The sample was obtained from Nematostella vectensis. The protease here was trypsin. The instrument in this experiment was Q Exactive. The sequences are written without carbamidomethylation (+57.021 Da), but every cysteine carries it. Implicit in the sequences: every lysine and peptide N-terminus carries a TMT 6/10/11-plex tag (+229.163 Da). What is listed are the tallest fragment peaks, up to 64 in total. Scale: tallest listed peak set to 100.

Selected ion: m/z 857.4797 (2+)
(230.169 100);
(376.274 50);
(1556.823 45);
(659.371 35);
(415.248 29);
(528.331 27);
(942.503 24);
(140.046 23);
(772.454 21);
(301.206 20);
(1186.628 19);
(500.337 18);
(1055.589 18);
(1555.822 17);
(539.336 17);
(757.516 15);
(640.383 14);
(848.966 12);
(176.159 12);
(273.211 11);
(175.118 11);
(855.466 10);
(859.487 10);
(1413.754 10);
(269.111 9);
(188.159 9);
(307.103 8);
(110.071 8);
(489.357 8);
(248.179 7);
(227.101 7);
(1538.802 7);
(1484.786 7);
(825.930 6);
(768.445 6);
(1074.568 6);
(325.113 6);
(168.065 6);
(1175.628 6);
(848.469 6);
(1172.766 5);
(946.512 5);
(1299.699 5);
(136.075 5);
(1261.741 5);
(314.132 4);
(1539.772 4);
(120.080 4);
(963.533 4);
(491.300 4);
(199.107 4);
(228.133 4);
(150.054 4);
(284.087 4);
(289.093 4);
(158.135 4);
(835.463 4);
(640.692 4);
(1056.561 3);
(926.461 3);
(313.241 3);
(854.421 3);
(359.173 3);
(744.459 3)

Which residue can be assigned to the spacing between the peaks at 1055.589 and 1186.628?
The observed gap, 131.039, agrees with the residue mass of methionine (M), 131.040.

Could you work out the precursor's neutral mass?
The m/z less the proton mass (1.00728), all multiplied by 2, is 1712.945 Da.

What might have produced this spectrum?
ANIMLSSQTYK
Posterior probability: 99%
Runners-up: none found

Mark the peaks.
136.075: imm(Y) | 228.133: NI internal | 230.169: whole tag | 273.211: a1+ | 301.206: b1+ | 359.173: NIM internal | 376.274: y1+ | 415.248: b2+ | 500.337: a3+ | 528.331: b3+ | 539.336: y2+ | 640.383: y3+ | 659.371: b4+ | 744.459: a5+ | 768.445: y4+ | 772.454: b5+ | 848.469: p-H2O++ | 848.966: p-NH3++ | 855.466: y5+ | 859.487: b6+ | 942.503: y6+ | 946.512: b7+ | 1055.589: y7+ | 1056.561: b8-H2O+ | 1074.568: b8+ | 1175.628: b9+ | 1186.628: y8+ | 1299.699: y9+ | 1413.754: y10+